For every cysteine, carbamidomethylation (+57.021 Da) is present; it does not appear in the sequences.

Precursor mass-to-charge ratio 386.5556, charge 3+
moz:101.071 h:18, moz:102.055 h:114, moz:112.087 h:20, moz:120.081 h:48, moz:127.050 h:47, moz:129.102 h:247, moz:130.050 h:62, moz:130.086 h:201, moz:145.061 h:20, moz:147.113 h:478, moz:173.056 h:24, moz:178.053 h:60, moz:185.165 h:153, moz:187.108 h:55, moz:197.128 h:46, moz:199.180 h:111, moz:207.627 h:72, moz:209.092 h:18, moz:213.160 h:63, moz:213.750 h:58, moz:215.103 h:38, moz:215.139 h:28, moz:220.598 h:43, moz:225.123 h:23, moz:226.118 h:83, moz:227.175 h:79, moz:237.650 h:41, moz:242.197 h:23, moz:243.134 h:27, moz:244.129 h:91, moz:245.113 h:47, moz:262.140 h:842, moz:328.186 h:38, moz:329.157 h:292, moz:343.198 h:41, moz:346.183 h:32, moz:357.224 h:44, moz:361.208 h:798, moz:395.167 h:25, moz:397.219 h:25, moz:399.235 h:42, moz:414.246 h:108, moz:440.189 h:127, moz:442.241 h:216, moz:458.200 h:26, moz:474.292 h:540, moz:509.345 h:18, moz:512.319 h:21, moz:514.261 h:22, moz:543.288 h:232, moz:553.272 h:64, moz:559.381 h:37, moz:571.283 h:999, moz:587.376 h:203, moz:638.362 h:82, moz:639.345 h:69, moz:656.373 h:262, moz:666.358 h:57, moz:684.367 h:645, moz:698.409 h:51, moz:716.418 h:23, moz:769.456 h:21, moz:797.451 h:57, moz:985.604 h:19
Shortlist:
1. GDRIELLVDK - confident
PTMs: none
Formula: C50H88N14O17
Calculated monoisotopic mass: 1156.6452 Da
Mass error: -0.2 ppm
Intensity explained: 88%
Annotated peaks: [(147.113, "y1"), (262.140, "y2"), (361.208, "y3"), (474.292, "y4"), (237.650, "y4++"), (587.376, "y5"), (716.418, "y6"), (985.604, "y8"), (173.056, "b2"), (329.157, "b3"), (442.241, "b4"), (571.283, "b5"), (684.367, "b6"), (797.451, "b7"), (129.102, "y1-H2O"), (130.086, "y1-NH3"), (244.129, "y2-H2O"), (245.113, "y2-NH3"), (343.198, "y3-H2O"), (698.409, "y6-H2O"), (553.272, "b5-H2O"), (666.358, "b6-H2O"), (145.061, "a2"), (414.246, "a4"), (543.288, "a5"), (656.373, "a6"), (769.456, "a7"), (185.165, "int(LV-CO)"), (187.108, "int(VD-CO)"), (199.180, "int(LL-CO)"), (213.160, "int(LV)"), (215.103, "int(VD)"), (215.139, "int(IE-CO)"), (225.123, "int(IE-H2O)"), (227.175, "int(LL)"), (243.134, "int(IE)"), (328.186, "int(LVD)"), (399.235, "int(RIE)"), (512.319, "int(RIEL)"), (514.261, "int(DRIE)"), (102.055, "imm. E"), (112.087, "imm. R-NH3")]

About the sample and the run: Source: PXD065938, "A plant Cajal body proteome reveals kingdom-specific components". Origin (species): Nicotiana benthamiana. The sample was digested using trypsin. Fragment peaks have been charge-reduced to 1+ wherever their charge could be determined.